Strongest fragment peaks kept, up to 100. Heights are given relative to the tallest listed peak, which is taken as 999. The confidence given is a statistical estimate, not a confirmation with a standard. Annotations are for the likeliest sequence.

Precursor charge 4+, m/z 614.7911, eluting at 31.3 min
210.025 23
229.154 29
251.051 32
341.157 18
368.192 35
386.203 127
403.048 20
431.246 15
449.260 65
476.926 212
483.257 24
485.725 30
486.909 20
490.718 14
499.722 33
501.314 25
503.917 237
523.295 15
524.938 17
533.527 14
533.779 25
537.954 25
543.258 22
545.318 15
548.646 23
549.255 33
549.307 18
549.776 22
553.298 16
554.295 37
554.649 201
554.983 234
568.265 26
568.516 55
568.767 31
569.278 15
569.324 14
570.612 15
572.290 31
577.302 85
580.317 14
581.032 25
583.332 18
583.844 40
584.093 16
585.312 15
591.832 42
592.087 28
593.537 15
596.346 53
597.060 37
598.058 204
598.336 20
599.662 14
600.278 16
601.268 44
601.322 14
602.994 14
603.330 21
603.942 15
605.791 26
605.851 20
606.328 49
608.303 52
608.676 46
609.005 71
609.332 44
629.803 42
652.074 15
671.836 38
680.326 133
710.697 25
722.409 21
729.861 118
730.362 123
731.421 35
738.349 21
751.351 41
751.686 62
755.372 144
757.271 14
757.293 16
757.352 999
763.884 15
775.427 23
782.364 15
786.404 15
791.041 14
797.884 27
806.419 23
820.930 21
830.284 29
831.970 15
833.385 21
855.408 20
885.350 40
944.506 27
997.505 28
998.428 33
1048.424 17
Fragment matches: 572.290 = y10(2+) | 629.803 = y11(2+) +D | 680.326 = y12(2+) +T | 729.861 = y13(2+) +V | 486.909 = y13(3+) | 786.404 = y14(2+) +I | 738.349 = y20(3+) | 757.352 = y21(3+) +G | 568.265 = y21(4+) | 885.350 = b9 | 998.428 = b10 +I | 499.722 = b10(2+) | 549.255 = b11(2+) +V | 751.351 = b22(3+) | 490.718 = b10-H2O(2+) | 568.516 = y21(4+)+i | 568.767 = y21(4+)+2i | 730.362 = y13(2+)+i | 751.686 = b22(3+)+i
Peptide candidates: {"SVGGEHSC[Carbamidomethyl]AIVTDSAGKAHVKC[Carbamidomethyl]W": "fairly high"}
Calculated mass: 2455.1373 Da
Intensity explained: 36%
Backbone bonds with an ion: 8 of 22
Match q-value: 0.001
Protein match: Regulator of chromosome condensation (CHLRE_08g370900v5, A0A2K3DH76)
Location: 358-380
Species: Chlamydomonas reinhardtii
Neutral mass: 2455.135 Da

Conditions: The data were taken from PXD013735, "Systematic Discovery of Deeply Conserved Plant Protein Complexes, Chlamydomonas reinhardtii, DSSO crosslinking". Organism of origin: Chlamydomonas reinhardtii. Sample conditions: run type: fraction series; strain: UTEX 90; material: whole-cell native extract; treatment: DSSO crosslinking (0.5 mM, 1 hour); extract: size exclusion chromatography fraction of native extract; fraction: SEC fraction 14. Digestion enzyme: chymotrypsin. How were the spectra acquired? On Orbitrap Fusion Lumos, using CID.